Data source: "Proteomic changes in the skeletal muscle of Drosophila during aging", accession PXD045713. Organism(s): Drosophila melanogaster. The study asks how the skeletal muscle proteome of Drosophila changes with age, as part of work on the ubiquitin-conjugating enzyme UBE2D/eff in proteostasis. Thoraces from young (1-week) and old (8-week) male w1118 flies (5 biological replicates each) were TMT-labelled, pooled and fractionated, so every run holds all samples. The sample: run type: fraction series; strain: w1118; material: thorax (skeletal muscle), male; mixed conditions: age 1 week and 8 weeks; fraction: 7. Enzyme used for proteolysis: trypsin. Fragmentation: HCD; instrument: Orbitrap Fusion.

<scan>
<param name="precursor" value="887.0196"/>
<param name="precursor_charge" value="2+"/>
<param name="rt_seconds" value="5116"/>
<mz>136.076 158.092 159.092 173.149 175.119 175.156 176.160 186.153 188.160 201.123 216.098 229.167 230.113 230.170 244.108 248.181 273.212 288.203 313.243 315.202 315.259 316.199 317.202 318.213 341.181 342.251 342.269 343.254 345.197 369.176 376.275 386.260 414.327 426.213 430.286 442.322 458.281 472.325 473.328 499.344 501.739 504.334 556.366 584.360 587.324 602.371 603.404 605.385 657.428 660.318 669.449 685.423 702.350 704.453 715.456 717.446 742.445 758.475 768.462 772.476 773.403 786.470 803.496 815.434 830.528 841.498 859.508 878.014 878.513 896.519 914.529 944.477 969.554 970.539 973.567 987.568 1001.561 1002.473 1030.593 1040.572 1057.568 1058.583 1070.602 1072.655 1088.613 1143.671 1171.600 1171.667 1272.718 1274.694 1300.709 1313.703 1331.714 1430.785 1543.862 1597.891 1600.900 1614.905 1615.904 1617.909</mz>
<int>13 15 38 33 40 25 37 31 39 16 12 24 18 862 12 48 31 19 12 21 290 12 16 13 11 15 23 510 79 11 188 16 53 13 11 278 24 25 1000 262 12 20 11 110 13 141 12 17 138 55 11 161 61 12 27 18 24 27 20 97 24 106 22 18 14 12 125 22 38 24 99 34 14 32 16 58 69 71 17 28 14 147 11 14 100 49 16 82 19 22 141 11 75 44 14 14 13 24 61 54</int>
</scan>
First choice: (tmt)-IVGWTQSGIEPK(tmt) - very strong, 99%
Cleavages seen: 11 of 11; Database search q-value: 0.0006
Annotated peaks:
376.275 y_1
473.328 y_2
602.371 y_3
715.456 y_4
772.476 y_5
859.508 y_6
987.568 y_7
1088.613 y_8
1274.694 y_9
1331.714 y_10
1430.785 y_11
343.254 b_1
442.322 b_2
499.344 b_3
685.423 b_4
786.470 b_5
914.529 b_6
1001.561 b_7
1058.583 b_8
1171.667 b_9
1300.709 b_10
584.360 y_3-H2O
841.498 y_6-H2O
969.554 y_7-H2O
970.539 y_7-NH3
1070.602 y_8-H2O
1313.703 y_10-H2O
768.462 b_5-H2O
896.519 b_6-H2O
1040.572 b_8-H2O
315.259 a_1
414.327 a_2
657.428 a_4
758.475 a_5
973.567 a_7
1030.593 a_8
1143.671 a_9
1272.718 a_10
878.014 precursor-H2O++
878.513 precursor-NH3++
216.098 int QS
230.113 int TQ
244.108 int GW
159.092 imm W
230.170 whole tag